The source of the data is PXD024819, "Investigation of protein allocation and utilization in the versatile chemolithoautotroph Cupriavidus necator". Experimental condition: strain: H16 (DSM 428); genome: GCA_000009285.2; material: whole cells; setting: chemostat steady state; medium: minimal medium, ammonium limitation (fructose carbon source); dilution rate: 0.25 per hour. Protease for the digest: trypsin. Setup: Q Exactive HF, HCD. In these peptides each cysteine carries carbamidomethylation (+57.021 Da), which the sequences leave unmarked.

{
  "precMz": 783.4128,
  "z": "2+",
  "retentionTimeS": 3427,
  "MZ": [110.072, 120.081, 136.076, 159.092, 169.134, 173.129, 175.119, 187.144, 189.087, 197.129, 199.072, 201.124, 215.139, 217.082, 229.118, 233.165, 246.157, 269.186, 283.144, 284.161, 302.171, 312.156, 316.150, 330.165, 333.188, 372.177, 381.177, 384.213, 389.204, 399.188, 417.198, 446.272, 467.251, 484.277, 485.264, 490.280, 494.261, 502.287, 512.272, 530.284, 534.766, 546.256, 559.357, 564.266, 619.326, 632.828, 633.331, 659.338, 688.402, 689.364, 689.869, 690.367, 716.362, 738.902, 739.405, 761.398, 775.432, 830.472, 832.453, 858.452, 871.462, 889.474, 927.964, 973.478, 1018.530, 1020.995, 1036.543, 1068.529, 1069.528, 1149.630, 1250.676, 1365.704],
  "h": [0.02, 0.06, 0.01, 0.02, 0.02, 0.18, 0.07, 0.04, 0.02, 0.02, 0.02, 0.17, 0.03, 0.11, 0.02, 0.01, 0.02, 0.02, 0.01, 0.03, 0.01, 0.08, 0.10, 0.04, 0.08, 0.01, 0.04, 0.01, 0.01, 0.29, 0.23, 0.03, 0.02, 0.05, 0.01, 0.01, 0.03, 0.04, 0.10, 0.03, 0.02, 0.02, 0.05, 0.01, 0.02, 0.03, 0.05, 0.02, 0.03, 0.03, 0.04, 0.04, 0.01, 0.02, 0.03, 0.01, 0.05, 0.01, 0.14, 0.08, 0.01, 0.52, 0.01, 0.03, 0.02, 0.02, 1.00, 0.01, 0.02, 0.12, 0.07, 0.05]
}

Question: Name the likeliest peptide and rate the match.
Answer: SLDTIFGGSELLSAR 99%

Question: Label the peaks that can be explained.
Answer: imm F = 120.081 | a2+ = 173.129 | y1+ = 175.119 | TI-CO internal = 187.144 | DT-CO internal = 189.087 | TI-H2O internal = 197.129 | DT-H2O internal = 199.072 | b2+ = 201.124 | TI internal = 215.139 | DT internal = 217.082 | LD internal = 229.118 | y2+ = 246.157 | LDT-H2O internal = 312.156 | b3+ = 316.150 | LDT internal = 330.165 | y3+ = 333.188 | a4+ = 389.204 | b4-H2O+ = 399.188 | b4+ = 417.198 | y4+ = 446.272 | a5+ = 502.287 | b5-H2O+ = 512.272 | b5+ = 530.284 | y5+ = 559.357 | b6-H2O+ = 659.338 | y6+ = 688.402 | b7-H2O+ = 716.362 | y7+ = 775.432 | y8+ = 832.453 | y9-H2O+ = 871.462 | y9+ = 889.474 | y10-H2O+ = 1018.530 | y10+ = 1036.543 | y11+ = 1149.630 | y12+ = 1250.676 | y13+ = 1365.704
Likely also present: RVTMELGGHSPVLVFDDADIDPAAEMLAR, charge 4, m/z 782.14; its peaks: y4+ = 490.280 | y5+ = 619.326 | y7+ = 761.398 | y8+ = 858.452 | y9+ = 973.478 | b10+ = 1068.529